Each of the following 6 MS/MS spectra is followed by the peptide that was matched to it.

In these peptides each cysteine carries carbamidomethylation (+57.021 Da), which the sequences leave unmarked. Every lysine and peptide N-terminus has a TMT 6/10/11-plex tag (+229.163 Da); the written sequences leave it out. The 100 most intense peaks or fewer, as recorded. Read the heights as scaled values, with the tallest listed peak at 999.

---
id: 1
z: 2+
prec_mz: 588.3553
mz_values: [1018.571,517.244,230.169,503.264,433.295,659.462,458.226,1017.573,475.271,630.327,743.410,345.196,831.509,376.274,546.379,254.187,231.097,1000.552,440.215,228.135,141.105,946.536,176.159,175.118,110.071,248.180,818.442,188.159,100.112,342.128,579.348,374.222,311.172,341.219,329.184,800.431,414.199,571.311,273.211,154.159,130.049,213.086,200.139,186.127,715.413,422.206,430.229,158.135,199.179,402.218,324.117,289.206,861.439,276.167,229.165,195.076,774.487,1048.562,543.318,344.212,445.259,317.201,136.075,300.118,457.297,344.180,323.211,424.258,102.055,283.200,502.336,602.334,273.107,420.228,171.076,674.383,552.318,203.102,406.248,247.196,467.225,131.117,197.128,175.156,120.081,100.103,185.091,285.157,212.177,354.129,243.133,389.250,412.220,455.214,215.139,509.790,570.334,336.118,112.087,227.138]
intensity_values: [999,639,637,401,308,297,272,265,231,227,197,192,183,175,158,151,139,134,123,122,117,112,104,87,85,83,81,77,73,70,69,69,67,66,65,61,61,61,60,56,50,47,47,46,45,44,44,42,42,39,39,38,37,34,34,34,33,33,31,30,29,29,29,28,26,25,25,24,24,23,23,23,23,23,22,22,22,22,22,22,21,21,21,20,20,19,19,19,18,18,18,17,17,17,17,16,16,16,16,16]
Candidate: DGDLLGK
Confidence in the match: confident, 99%
Annotation: 517.244 [b3] | 230.169 [cleaved tag] | 433.295 [y2] | 659.462 [y4] | 630.327 [b4] | 743.410 [b5] | 345.196 [b1] | 831.509 [y6] | 376.274 [y1] | 546.379 [y3] | 579.348 [p-H2O(2+)] | 374.222 [a2] | 800.431 [b6] | 715.413 [a5] | 402.218 [b2] | 774.487 [y5] | 317.201 [a1] | 602.334 [a4]

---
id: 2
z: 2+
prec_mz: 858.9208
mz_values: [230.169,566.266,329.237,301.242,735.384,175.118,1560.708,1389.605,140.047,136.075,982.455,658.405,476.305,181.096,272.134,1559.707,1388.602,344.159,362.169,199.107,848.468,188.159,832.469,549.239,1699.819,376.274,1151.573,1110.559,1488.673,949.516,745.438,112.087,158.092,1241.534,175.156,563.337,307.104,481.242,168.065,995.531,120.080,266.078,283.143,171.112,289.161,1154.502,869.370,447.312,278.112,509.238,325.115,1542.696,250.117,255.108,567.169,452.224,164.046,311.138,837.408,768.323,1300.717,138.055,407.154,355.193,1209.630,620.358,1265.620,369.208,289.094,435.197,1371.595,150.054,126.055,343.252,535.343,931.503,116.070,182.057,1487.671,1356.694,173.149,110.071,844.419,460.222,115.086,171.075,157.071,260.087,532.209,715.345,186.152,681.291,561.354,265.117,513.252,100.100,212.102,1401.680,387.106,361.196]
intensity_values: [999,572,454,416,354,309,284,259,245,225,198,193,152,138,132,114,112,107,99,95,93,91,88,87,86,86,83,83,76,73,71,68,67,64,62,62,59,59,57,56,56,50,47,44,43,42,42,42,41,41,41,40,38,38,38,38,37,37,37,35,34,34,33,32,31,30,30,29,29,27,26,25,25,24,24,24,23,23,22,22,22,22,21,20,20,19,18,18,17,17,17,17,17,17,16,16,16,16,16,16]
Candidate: VFSGDITSDNYNR
Confidence in the match: confident, 99%
Annotation: 230.169 [cleaved tag] | 566.266 [y4] | 329.237 [b1] | 301.242 [a1] | 735.384 [b5] | 175.118 [y1] | 136.075 [Y immonium] | 982.455 [y8] | 476.305 [b2] | 272.134 [y2-NH3] | 1388.602 [y12] | 848.468 [b6] | 549.239 [y9(2+)] | 1151.573 [b9] | 949.516 [b7] | 112.087 [R-NH3 immonium] | 158.092 [y1-NH3] | 1241.534 [y11] | 563.337 [b3] | 120.080 [F immonium] | 289.161 [y2] | 1154.502 [y10] | 869.370 [y7] | 278.112 [int. NY] | 250.117 [int. NY-CO] | 452.224 [y3] | 768.323 [y6] | 407.154 [int. FSGD] | 620.358 [b4] | 1265.620 [b10] | 535.343 [a3] | 931.503 [b7-H2O] | 260.087 [int. SGD] | 681.291 [y5]

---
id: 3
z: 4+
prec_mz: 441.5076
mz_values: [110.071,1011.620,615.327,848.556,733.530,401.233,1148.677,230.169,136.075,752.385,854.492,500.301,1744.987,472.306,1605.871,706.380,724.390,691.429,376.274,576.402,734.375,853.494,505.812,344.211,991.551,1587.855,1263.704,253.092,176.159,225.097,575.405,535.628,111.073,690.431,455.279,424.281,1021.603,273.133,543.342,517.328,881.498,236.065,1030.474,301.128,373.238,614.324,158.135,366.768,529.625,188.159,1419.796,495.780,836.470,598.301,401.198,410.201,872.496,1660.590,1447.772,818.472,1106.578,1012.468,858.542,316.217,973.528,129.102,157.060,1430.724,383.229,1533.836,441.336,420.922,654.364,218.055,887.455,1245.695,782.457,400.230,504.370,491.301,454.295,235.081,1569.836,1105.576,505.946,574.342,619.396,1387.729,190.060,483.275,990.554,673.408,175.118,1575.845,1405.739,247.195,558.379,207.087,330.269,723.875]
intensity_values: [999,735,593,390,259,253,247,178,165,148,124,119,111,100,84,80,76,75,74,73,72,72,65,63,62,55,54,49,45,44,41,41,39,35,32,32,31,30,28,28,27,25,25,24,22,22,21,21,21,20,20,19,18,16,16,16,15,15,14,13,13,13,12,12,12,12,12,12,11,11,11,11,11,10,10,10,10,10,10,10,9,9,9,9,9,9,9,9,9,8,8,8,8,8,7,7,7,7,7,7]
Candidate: NGVDHYDKK
Confidence in the match: confident, 99%
Annotation: 110.071 [H immonium] | 1011.620 [y4] | 615.327 [b4] | 848.556 [y3] | 733.530 [y2] | 401.233 [b2] | 1148.677 [y5] | 230.169 [cleaved tag] | 136.075 [Y immonium] | 752.385 [b5] | 500.301 [b3] | 472.306 [a3] | 724.390 [a5] | 376.274 [y1] | 734.375 [b5-H2O] | 344.211 [b1] | 1263.704 [y6] | 253.092 [int. DH] | 225.097 [int. DH-CO] | 111.073 [H immonium 13C] | 273.133 [int. HY-CO] | 1030.474 [b7] | 301.128 [int. HY] | 373.238 [a2] | 1419.796 [y8] | 598.301 [b4-NH3] | 1012.468 [b7-H2O] | 316.217 [a1] | 1245.695 [y6-H2O] | 1387.729 [b8] | 483.275 [b3-NH3]

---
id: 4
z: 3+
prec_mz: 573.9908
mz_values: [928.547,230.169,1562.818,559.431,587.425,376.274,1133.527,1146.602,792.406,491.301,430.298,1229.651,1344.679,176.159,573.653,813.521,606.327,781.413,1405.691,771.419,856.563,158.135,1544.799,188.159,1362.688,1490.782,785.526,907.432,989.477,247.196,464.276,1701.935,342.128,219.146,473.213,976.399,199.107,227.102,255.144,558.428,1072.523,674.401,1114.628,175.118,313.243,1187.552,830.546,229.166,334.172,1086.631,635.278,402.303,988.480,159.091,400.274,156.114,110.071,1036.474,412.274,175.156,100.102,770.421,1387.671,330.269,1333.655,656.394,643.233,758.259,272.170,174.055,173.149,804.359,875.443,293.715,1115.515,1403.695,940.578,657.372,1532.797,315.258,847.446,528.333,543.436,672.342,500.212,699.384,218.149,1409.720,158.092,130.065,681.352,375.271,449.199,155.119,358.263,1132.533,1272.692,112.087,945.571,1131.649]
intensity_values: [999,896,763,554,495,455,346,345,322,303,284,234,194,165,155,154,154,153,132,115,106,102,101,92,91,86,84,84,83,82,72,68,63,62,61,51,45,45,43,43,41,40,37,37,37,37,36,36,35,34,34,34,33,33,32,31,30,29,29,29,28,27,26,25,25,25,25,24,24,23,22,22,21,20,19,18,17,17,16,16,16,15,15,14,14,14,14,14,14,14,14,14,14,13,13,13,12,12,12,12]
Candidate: KPEDWDDK
Confidence in the match: confident, 99%
Annotation: 928.547 [b4] | 230.169 [cleaved tag] | 559.431 [a1] | 587.425 [b1] | 376.274 [y1] | 1133.527 [y7] | 792.406 [y4] | 491.301 [y2] | 1229.651 [b6] | 1344.679 [b7] | 813.521 [b3] | 606.327 [y3] | 785.526 [a3] | 907.432 [y5] | 342.128 [int. PED] | 199.107 [int. PE-CO] | 227.102 [int. PE] | 1114.628 [b5] | 1086.631 [a5] | 159.091 [W immonium] | 1036.474 [y6] | 643.233 [int. PEDWD] | 758.259 [int. PEDWDD] | 1115.515 [y7-H2O] | 358.263 [y1-H2O]

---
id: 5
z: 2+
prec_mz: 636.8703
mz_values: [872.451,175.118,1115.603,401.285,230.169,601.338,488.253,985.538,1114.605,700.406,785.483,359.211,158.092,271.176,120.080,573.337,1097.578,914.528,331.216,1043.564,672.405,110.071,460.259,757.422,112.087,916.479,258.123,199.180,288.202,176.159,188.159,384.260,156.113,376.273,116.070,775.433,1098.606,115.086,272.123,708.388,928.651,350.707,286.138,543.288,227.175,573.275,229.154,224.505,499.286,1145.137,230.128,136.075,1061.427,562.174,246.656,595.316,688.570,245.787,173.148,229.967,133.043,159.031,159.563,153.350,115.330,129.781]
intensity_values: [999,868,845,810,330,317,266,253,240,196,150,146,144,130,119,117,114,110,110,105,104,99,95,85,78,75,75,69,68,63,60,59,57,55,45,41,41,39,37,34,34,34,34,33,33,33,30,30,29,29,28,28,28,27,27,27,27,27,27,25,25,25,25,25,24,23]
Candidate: EELVGDLLR
Confidence in the match: confident, 99%
Annotation: 872.451 [b6] | 175.118 [y1] | 401.285 [y3] | 230.169 [cleaved tag] | 601.338 [b3] | 488.253 [b2] | 985.538 [b7] | 700.406 [b4] | 785.483 [y7] | 359.211 [b1] | 158.092 [y1-NH3] | 271.176 [y2-NH3] | 573.337 [y5] | 914.528 [y8] | 331.216 [a1] | 672.405 [y6] | 460.259 [a2] | 757.422 [b5] | 112.087 [R-NH3 immonium] | 199.180 [int. LL-CO] | 288.202 [y2] | 384.260 [y3-NH3] | 272.123 [int. VGD] | 286.138 [int. GDL] | 227.175 [int. LL] | 499.286 [y4-NH3]

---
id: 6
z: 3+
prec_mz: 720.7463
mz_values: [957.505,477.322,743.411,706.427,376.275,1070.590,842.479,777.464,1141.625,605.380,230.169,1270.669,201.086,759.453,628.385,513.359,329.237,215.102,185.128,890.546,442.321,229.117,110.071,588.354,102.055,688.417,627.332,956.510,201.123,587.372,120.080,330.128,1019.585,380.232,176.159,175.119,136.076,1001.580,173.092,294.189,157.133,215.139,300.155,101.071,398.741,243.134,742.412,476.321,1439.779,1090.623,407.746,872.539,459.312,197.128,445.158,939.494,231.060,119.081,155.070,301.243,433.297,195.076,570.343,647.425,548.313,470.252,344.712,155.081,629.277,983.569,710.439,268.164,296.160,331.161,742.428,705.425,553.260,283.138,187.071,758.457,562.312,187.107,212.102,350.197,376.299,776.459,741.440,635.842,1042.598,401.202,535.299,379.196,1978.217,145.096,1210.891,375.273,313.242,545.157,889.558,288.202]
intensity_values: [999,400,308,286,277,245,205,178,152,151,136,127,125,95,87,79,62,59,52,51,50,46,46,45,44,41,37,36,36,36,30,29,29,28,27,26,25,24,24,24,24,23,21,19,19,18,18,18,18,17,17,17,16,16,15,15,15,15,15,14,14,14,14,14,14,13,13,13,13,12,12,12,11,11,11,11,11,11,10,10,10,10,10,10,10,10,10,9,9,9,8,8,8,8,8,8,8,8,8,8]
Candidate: VLADDVDLAELATQTK
Confidence in the match: confident, 99%
Annotation: 957.505 [b7] | 477.322 [y2] | 743.411 [b5] | 706.427 [y4] | 376.275 [y1] | 1070.590 [b8] | 842.479 [b6] | 777.464 [y5] | 1141.625 [b9] | 605.380 [y3] | 230.169 [cleaved tag] | 1270.669 [b10] | 201.086 [int. AE] | 759.453 [y5-H2O] | 628.385 [b4] | 513.359 [b3] | 329.237 [b1] | 215.102 [int. DV] | 185.128 [int. LA] | 890.546 [y6] | 442.321 [b2] | 229.117 [int. DL] | 588.354 [y3-NH3] | 102.055 [E immonium] | 688.417 [y4-H2O] | 201.123 [int. DL-CO] | 587.372 [y3-H2O] | 330.128 [int. DDV] | 1019.585 [y7] | 380.232 [y5-H2O(2+)] | 1001.580 [y7-H2O] | 173.092 [int. AT] | 294.189 [y3-H2O(2+)] | 157.133 [int. LA-CO] | 215.139 [int. EL-CO] | 300.155 [int. LAD] | 101.071 [Q immonium] | 243.134 [int. EL] | 1090.623 [y8] | 872.539 [y6-H2O] | 459.312 [y2-H2O] | 445.158 [int. DDVD] | 939.494 [b7-H2O] | 231.060 [int. DD] | 301.243 [a1] | 344.712 [y4-H2O(2+)] | 155.081 [int. AT-H2O] | 331.161 [int. TQT] | 187.071 [int. AD] | 187.107 [int. DV-CO] | 1042.598 [a8] | 145.096 [int. AT-CO]

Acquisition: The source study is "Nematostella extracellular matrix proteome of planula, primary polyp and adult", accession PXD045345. Biological source: Nematostella vectensis. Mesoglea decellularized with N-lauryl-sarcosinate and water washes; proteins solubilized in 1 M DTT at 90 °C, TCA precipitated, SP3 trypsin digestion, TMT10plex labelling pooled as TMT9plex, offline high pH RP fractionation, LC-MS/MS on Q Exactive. Proteins were digested with trypsin. Instrument of acquisition: Q Exactive.